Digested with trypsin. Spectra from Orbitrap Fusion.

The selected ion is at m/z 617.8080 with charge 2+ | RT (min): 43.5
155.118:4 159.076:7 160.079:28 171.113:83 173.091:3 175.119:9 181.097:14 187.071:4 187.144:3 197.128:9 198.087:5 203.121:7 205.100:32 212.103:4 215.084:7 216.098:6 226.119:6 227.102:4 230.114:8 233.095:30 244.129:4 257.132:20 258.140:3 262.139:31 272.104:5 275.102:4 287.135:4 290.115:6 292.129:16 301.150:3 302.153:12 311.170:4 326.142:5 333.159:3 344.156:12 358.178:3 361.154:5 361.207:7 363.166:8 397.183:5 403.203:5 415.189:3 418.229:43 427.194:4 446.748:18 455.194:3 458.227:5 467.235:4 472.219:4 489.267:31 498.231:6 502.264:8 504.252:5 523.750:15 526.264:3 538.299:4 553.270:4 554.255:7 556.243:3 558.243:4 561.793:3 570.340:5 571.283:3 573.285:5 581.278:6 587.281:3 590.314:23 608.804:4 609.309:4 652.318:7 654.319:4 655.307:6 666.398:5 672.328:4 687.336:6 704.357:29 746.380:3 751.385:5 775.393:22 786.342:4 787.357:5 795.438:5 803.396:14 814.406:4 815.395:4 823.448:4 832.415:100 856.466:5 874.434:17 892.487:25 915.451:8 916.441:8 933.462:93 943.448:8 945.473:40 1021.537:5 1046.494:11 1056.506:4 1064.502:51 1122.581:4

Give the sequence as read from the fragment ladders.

Precursor at m/z 617.8080 and 2+, hence neutral mass 1233.601 Da.

The y series is read from the C-terminus and starts from water plus a proton (19.018):
y2 262.139: +243.121 = a gap that may be D + K, or R + S (this step gives no order)
y3 361.207: +99.068 = V
y4 418.229: +57.022 = G
y5 489.267: +71.038 = A
y6 590.314: +101.047 = T
y7 704.357: +114.043 = N
y8 775.393: +71.036 = A
y9 832.415: +57.022 = G
y10 933.462: +101.047 = T
y11 1064.502: +131.040 = M
From the final y ion to the full peptide (MH+): 170.11 = a gap that may be A + V, or G + L/I (this step gives no order)

b ladder from the N-terminus, baseline proton = 1.007:
b2 171.113: +170.106 = a gap that may be A + V, or G + L/I (this step gives no order)
b3 302.153: +131.040 = M
b4 403.203: +101.050 = T

Combined: <170.106>MTGANTAGV<243.121>. These steps give only the mass of each gap.

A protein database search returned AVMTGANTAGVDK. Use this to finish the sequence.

AV accounts for the 170.106 gap (calc. 170.106).
DK accounts for the 243.121 gap (calc. 243.122).
Calculated mass 1233.602 Da; observed 1233.601 Da.

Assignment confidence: 99%
Interpreted peaks:
ion	m/z
y(9)	832.42
y(10)	933.46
b(2)	171.11
y(11)	1064.50
y(4)	418.23
int(MT-CO)	205.10
y(5)	489.27
y(2)	262.14
int(MT)	233.10
y(7)	704.36
y(6)	590.31
y(8)	775.39
y(11)-H2O++	523.75
b(3)	302.15
int(TGAN)	344.16
y(11)-H2O	1046.49
int(TGA)	230.11
y(10)-NH3	916.44
y(10)-H2O	915.45
int(TG)	159.08
y(3)	361.21
int(MT-H2O)	215.08
int(NT)	216.10
int(MTG)	290.12
y(7)-NH3	687.34
int(MTG-H2O)	272.10
int(MTGA)	361.15
y(10)-H2O++	458.23
b(4)	403.20
y(6)-NH3	573.29
int(NT-H2O)	198.09
int(TGA-H2O)	212.10
y(9)-NH3	815.40
y(10)++	467.24
y(2)-H2O	244.13
y(9)-H2O	814.41
precursor-H2O++ 13C	609.31
precursor-H2O++	608.80
int(ANT)	287.14
int(TA)	173.09
Probably co-isolated: ITEPEKTVYR, 2+, precursor 618.33. Ions: y(1) 175.12, y(4) 538.30, y(6) 795.44, y(7) 892.49, y(8) 1021.54, y(9) 1122.58